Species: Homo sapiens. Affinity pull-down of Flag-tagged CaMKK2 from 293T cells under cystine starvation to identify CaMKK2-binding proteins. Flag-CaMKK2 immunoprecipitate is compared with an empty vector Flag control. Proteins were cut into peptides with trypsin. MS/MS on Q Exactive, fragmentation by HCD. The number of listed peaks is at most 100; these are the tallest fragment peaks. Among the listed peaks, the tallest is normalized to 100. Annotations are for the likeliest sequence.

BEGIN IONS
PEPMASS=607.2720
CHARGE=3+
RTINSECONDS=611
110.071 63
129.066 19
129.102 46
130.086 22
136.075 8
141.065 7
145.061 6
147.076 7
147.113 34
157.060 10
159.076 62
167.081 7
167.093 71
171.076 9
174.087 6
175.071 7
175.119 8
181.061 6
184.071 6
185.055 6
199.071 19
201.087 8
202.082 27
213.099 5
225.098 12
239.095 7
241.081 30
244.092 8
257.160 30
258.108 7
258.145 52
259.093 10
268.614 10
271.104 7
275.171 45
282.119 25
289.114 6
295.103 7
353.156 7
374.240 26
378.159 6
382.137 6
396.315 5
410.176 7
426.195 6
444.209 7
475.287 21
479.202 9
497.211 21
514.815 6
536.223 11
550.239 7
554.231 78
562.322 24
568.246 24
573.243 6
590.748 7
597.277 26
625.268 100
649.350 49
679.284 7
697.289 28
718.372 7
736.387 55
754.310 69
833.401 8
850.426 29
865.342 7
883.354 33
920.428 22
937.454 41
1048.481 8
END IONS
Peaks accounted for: 147.113 y_1, 275.171 y_2, 374.240 y_3, 475.287 y_4, 562.322 y_5, 649.350 y_6, 736.387 y_7, 850.426 y_8, 937.454 y_9, 282.119 b_2, 353.156 b_3, 410.176 b_4, 497.211 b_5, 554.231 b_6, 625.268 b_7, 754.310 b_8, 883.354 b_9, 129.102 y_1-H2O, 130.086 y_1-NH3, 257.160 y_2-H2O, 258.145 y_2-NH3, 718.372 y_7-H2O, 833.401 y_8-NH3, 920.428 y_9-NH3, 1048.481 y_10-H2O, 479.202 b_5-H2O, 536.223 b_6-H2O, 268.614 b_6-H2O++, 865.342 b_9-H2O, 167.093 a_1, 597.277 a_7, 129.066 internal AG, 141.065 internal SA-H2O, 145.061 internal GS, 147.076 internal SS-CO, 157.060 internal SS-H2O, 159.076 internal SA, 174.087 internal SN-CO, 175.071 internal SS, 184.071 internal SN-H2O, 201.087 internal AE, 202.082 internal SN, 241.081 internal EE-H2O, 258.108 internal GAE, 259.093 internal EE, 271.104 internal SNS-H2O, 289.114 internal SNS, 110.071 imm H
Suggested sequence: (cam)-HSAGSGAEESNSSSTVQK (45%); H(cam)SAGSGAEESNSSSTVQK (30%); another sequence or form (25%)
The fragments leave the site open.
Observed mass: 1818.794 Da